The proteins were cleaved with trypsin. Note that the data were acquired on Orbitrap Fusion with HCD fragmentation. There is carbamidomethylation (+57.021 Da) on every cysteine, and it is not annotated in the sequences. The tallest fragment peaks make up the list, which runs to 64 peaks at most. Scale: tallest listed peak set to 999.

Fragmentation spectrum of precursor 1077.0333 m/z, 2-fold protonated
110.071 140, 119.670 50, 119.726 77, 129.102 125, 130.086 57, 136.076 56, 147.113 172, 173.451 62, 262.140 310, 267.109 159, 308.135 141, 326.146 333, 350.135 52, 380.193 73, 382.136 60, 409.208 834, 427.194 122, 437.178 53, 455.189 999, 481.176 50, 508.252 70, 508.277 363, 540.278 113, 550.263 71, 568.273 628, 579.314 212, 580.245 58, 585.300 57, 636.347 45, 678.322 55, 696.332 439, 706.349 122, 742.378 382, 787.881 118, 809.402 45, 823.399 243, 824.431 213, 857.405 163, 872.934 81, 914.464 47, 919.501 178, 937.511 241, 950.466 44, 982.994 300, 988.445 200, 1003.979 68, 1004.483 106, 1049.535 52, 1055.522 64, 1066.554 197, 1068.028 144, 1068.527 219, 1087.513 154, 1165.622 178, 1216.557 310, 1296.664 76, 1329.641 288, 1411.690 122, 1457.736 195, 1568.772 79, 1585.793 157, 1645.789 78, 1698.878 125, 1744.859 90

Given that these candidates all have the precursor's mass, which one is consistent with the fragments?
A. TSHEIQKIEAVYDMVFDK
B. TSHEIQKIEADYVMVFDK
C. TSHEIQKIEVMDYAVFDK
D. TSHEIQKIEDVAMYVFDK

The answer is C. Matched fragment ions of the b and y series: 24 for A, 24 for B, 33 for C and 24 for D.

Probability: 0.99
Labelled peaks: y1 = 147.113; y2 = 262.140; y3 = 409.208; y4 = 508.277; y5 = 579.314; y6 = 742.378; y7 = 857.405; y8 = 988.445; y9 = 1087.513; y10 = 1216.557; y11 = 1329.641; y12 = 1457.736; y13 = 1585.793; y14 = 1698.878; y15(2+) = 914.464; y16(2+) = 982.994; b3 = 326.146; b4 = 455.189; b5 = 568.273; b6 = 696.332; b7 = 824.431; b8 = 937.511; b9 = 1066.554; b10 = 1165.622; b11 = 1296.664; b12 = 1411.690; b12(2+) = 706.349; b13(2+) = 787.881; b14 = 1645.789; b14(2+) = 823.399; b15 = 1744.859; b15(2+) = 872.934; b17(2+) = 1003.979; y1-H2O = 129.102; y1-NH3 = 130.086; y13-NH3 = 1568.772; b3-H2O = 308.135; b4-H2O = 437.178; b5-H2O = 550.263; b6-H2O = 678.322; b8-H2O = 919.501; b9-NH3 = 1049.535; a4 = 427.194; a5 = 540.278; parent-H2O(2+) = 1068.028; parent-NH3(2+) = 1068.527; int(HE) = 267.109; int(DYA) = 350.135; int(HEI) = 380.193; int(MDYA) = 481.176; int(HEIQ) = 508.252; immonium H = 110.071; immonium Y = 136.076; b17(2+) iso1 = 1004.483